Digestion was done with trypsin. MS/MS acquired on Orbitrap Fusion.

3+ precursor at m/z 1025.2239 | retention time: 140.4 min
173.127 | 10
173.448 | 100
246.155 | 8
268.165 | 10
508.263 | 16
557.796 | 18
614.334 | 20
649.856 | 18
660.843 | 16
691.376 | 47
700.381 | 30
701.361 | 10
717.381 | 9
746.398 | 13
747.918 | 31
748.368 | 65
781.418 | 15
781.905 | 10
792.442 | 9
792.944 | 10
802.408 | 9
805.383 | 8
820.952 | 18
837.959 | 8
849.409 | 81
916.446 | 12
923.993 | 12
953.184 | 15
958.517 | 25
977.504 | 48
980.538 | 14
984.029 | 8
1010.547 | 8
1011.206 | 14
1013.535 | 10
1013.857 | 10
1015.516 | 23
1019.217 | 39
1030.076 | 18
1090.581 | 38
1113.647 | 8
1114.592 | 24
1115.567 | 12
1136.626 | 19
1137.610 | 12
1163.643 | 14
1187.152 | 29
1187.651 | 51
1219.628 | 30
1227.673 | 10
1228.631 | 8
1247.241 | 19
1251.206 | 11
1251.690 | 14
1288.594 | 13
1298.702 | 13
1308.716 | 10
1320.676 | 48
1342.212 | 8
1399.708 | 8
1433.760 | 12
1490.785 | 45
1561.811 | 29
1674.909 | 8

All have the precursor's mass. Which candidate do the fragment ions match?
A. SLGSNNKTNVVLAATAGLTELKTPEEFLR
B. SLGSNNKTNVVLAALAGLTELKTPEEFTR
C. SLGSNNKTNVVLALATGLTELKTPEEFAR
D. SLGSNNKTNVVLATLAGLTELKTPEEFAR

Choice D (SLGSNNKTNVVLATLAGLTELKTPEEFAR). Matches (b and y ions) = 17 for A, 17 for B, 31 for C and 36 for D.

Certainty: 99%
Peak assignments:
y7 849.409
y6 748.368
y22²⁺ isotope 1187.651
y11 1320.676
y8 977.504
b14-H2O²⁺ 691.376
y13 1490.785
precursor-H2O³⁺ 1019.217
y9 1090.581
b15-H2O²⁺ 747.918
b14²⁺ 700.381
y10 1219.628
y14 1561.811
y22²⁺ 1187.152
y27³⁺ 958.517
b11 1114.592
b10 1015.516
b12²⁺ 614.334
y21²⁺ 1136.626
b13²⁺ 649.856
b11²⁺ 557.796
b17²⁺ 820.952
y19²⁺ 1030.076
b10²⁺ 508.263
y11²⁺ 660.843
y14²⁺ 781.418
y18²⁺ 980.538
b23²⁺ 1163.643
b13 1298.702
y12 1433.760
b9 916.446
y17²⁺ 923.993
y23²⁺ 1251.206
b7 701.361
b16²⁺ isotope 792.944
b12 1227.673
a2 173.127
y12²⁺ 717.381
b8 802.408
b16²⁺ 792.442
y15²⁺ 837.959
y15 1674.909
y2 246.155
b20-NH3²⁺ 984.029